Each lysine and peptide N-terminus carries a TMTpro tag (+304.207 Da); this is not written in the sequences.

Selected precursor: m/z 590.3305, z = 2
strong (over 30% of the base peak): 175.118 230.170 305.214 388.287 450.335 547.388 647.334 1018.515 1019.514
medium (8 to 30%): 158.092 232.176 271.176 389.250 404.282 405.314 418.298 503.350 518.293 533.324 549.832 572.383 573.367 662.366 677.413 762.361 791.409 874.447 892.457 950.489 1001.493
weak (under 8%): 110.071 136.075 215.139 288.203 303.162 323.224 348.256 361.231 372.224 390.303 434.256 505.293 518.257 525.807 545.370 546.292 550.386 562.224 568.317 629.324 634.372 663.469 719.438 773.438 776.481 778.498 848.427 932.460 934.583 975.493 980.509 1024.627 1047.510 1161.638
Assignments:
175.118,y1
288.203,y2
389.250,y3
518.293,y4
647.334,y5
762.361,y6
418.298,b1
533.324,b2
662.366,b3
791.409,b4
892.457,b5
158.092,y1-NH3
271.176,y2-NH3
372.224,y3-NH3
629.324,y5-H2O
874.447,b5-H2O
390.303,a1
634.372,a3
305.214,cleaved tag
Hits:
* LDEETLR, probability 99%
Chemical formula: C44[13C]7H87N11[15N]2O18
Calculated monoisotopic mass: 1178.6468 Da
Precursor mass error: -0.3 ppm
Bonds covered: 6 of 6
Observed mass: 1178.646 Da

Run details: The sample was sourced from Mus musculus. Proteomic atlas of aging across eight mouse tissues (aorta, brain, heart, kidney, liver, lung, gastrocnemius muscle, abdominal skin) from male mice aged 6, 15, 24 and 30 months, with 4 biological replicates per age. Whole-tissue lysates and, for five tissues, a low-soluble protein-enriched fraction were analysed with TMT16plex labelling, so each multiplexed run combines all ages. Protein cleavage by trypsin. MS/MS acquired on Orbitrap Fusion Lumos.